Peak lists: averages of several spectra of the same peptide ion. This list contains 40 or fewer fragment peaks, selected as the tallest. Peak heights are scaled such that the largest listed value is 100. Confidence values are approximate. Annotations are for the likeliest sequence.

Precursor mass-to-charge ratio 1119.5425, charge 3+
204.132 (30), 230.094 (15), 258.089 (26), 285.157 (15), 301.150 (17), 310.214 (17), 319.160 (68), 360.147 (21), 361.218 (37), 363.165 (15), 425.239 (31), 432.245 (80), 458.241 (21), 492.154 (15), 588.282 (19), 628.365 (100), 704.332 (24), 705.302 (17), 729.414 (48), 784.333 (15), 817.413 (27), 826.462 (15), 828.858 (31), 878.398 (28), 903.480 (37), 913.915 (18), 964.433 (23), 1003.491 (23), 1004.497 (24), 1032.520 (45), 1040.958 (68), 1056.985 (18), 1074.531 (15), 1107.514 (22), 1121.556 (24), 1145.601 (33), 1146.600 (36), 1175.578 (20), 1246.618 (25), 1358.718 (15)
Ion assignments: 204.132 y2, 319.160 y3, 432.245 y4, 628.365 y6, 729.414 y7, 903.480 y9, 1032.520 y10, 1145.601 y11, 1358.718 y13, 363.165 b3, 828.858 b17(2+), 878.398 b18(2+), 913.915 b19(2+), 964.433 b20(2+), 1056.985 b22(2+), 301.150 y3-H2O, 588.282 b6-NH3, 705.302 b14-H2O(2+), 784.333 b16-H2O(2+), 285.157 ANV internal, 310.214 PVI internal, 425.239 PVID internal, 1146.600 y11 isotope
Interpretation: QAYGGKTDSEGGFETGAVATANVLESSTPVIDGK - strong, 90%
Modified residues: none
Molecular formula: C143H226N38O55
Calculated monoisotopic mass: 3355.6056 Da
Intensity explained: 64%
Order taken from the database: Q1-Y3, G4-A17, P29-V30, G33-K34

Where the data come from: The specimen is from Zea mays. The spectra were recorded with CID fragmentation.